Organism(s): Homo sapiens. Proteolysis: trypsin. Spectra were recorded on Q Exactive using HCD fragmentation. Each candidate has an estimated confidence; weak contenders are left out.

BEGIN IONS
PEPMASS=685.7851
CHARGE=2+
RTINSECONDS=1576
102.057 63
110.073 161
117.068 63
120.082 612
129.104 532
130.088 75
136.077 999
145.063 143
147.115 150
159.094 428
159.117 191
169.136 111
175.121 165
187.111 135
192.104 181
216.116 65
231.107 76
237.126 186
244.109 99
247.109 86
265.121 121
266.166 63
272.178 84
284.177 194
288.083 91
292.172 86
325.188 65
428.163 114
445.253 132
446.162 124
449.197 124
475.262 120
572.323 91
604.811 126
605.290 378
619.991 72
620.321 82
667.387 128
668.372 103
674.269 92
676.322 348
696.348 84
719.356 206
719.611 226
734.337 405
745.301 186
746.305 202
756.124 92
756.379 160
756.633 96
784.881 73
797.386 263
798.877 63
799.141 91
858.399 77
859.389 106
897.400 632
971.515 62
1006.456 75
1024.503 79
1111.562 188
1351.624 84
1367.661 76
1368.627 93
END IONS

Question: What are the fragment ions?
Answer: 102.057: E immonium; 136.077: Y immonium; 159.094: W immonium; 175.121: y1; 288.083: b3; 449.197: y3; 605.290: y5; 734.337: y6; 897.400: y7

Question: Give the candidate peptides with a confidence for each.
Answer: DDGWYEGVC(cam)NR
Probability correct: 0.99
Also possible: n/a

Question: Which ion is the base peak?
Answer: m/z 136.077 is identified as Y immonium, representing the immonium ion of tyrosine.